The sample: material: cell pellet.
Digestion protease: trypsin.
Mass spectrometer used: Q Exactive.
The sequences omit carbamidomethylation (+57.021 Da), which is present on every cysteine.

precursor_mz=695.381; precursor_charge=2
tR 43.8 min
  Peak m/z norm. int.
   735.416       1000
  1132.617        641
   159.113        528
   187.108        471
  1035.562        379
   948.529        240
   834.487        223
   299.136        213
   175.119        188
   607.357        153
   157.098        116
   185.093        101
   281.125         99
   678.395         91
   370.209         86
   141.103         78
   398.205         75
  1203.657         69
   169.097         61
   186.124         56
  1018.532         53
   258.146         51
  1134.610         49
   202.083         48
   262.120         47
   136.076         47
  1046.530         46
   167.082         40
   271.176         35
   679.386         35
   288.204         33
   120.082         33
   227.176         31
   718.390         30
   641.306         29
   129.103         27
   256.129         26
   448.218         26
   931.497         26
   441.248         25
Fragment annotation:
y1 +R 175.119
y2 +L 288.204
y5 +GYV 607.357
y6 +A 678.395
y7 +G 735.416
y8 +V 834.487
y9 +N 948.529
y10 +S 1035.562
y11 +P 1132.617
y12 +A 1203.657
b2 +SV 187.108
b3 +A 258.146
y2-NH3 271.176
y7-NH3 718.390
y9-NH3 931.497
y10-NH3 1018.532
b2-H2O 169.097
a2 159.113
internal-VG-CO 129.103
internal-VG 157.098
internal-PS-H2O 167.082
internal-PS 185.093
internal-SN 202.083
internal-APS 256.129
internal-PSN-H2O 281.125
internal-PSN 299.136
internal-PSNV 398.205
imm. Y 136.076
ID: SVAPSNVGAGYVLR
Chance of being right: 99%
Modified residues: none
Formula: C61H100N18O19
Matched intensity: 90%
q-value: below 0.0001
Neutral mass: 1388.747 Da